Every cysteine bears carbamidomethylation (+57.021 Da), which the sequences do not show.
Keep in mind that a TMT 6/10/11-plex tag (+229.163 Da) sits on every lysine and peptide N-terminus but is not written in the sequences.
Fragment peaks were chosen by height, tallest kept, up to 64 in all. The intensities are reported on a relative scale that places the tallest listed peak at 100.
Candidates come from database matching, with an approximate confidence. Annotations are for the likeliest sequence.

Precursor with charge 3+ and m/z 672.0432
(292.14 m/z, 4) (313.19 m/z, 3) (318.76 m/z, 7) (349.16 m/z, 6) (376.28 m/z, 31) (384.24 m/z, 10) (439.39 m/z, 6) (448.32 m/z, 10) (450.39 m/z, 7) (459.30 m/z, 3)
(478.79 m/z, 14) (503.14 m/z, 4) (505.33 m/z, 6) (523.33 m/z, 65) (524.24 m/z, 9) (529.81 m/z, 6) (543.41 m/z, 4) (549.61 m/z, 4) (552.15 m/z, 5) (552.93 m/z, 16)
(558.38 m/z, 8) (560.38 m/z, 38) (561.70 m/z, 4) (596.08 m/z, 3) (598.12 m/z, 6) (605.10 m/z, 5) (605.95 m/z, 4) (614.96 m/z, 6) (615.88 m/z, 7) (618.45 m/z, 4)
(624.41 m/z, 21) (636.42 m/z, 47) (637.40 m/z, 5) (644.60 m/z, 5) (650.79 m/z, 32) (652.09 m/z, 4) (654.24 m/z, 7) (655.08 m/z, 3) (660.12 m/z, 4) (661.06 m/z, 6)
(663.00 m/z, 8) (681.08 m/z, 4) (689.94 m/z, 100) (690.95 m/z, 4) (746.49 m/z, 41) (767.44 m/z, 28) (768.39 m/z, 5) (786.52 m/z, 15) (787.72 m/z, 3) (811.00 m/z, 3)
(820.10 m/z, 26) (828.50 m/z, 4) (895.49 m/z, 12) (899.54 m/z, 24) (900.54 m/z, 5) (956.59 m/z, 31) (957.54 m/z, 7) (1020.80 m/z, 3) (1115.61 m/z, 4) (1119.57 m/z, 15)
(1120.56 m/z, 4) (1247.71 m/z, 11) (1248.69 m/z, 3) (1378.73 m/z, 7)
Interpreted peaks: y1 +K (376.28); y2 +M[+15.9949] (523.33); y3 +L (636.42); y3^2+ (318.76); y4 +M (767.44); y4^2+ (384.24); y5 +Q (895.49); y5^2+ (448.32); y6^2+ +Y (529.81); y7 +G (1115.61); y7^2+ (558.38); y8^2+ +I (614.96); b3 +LTV (543.41); b5 +EN (786.52); b6 +I (899.54); b6^2+ (450.39); b7 +G (956.59); b7^2+ (478.79); b8 +Y (1119.57); b8^2+ (560.38); b9 +Q (1247.71); b9^2+ (624.41); b10 +M (1378.73); b10^2+ (689.94); b11^2+ +L (746.49); b12^2+ +M[+15.9949] (820.10); y2-H2O (505.33); y3-H2O (618.45); y9-H2O^2+ (663.00); b12-H2O^2+ (811.00); y2 13C (524.24); y3 13C (637.40); b6 13C (900.54); b7 13C (957.54); b8 13C (1120.56); b9 13C (1248.69)
Match: LTVENIGYQMLM[+15.9949]K, probability 0.99
Elemental formula: C84[13C]8H154N18[15N]2O25S2; Monoisotopic mass: 2013.1045 Da; Intensity explained: 80%; Backbone bonds with an ion: 9 of 12; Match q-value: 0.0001; Protein: SURP and G-patch domain-containing protein 1 (SUGP1, Q8IWZ8); Residues: 560-572; Taxon: Homo sapiens; Observed mass: 2013.108 Da; Order not fixed by the main ion series: L1-V3, E4-N5

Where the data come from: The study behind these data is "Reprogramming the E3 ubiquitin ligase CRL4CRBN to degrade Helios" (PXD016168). Derived from Homo sapiens. Conditions of this sample: run type: fraction series; strain: Jurkat; material: cells; health: T-cell acute lymphoblastic leukemia cell line; time: 4 hours; tmt channels: vehicle (DMSO) x3, ALV1 1 µM, ALV2 1 µM; fraction: 3. Cleavage enzyme: trypsin. Instrument: Orbitrap Fusion Lumos (fragmentation by CID). Expect fragment mass errors of up to 0.5 m/z.